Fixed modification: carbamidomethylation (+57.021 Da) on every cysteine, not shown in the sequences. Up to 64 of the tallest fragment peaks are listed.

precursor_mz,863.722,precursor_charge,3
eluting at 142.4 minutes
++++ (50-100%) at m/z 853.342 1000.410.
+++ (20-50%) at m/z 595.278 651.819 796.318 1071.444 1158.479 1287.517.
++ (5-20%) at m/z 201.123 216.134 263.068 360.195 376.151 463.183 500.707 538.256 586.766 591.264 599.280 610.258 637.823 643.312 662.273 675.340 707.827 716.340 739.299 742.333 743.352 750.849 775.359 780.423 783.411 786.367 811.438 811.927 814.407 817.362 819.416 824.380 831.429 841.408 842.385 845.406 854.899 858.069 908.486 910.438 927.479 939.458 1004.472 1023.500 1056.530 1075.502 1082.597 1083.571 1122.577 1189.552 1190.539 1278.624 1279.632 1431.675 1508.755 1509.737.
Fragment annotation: 360.195 y3+ +ANR, 610.258 y5+ +SM[Dioxidation], 739.299 y6+ +E, 796.318 y7+ +G, 853.342 y8+ +G, 1000.410 y9+ +F, 500.707 y9++, 1071.444 y10+ +A, 1158.479 y11+ +S, 1287.517 y12+ +E, 263.068 b2+ +M[Oxidation]D, 376.151 b3+ +L, 463.183 b4+ +S, 775.359 b7+ +KPS, 1004.472 b9+ +TQ, 1075.502 b10+ +A, 538.256 b10++, 1189.552 b11+ +N, 595.278 b11++, 651.819 b12++ +L, 1431.675 b13+ +E, 716.340 b13++, 586.766 b11-NH3++, 643.312 b12-NH3++, 707.827 b13-NH3++, 750.849 b14-H2O++, 786.367 b15-H2O++, 842.385 precursor-CH4SO+++, 201.123 int(LS), 216.134 int(SK), 599.280 int(PSTQAN)
Peptide call: M[Oxidation]DLSKPSTQANLESAFGGESM[Dioxidation]ANR (0.90)
Monoisotopic mass: 2588.1483 Da | Measured neutral mass: 2588.144 Da | Residues whose order the peaks leave open: M1-D2, K5-S7, T8-Q9, S20-M21, A22-R24

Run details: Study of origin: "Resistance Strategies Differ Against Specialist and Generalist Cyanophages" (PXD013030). Sample conditions: organism: Synechococcus; treatment: cyanophage infection. The protease here was trypsin. Mass spectrometer: Q Exactive. Fragmentation method: HCD.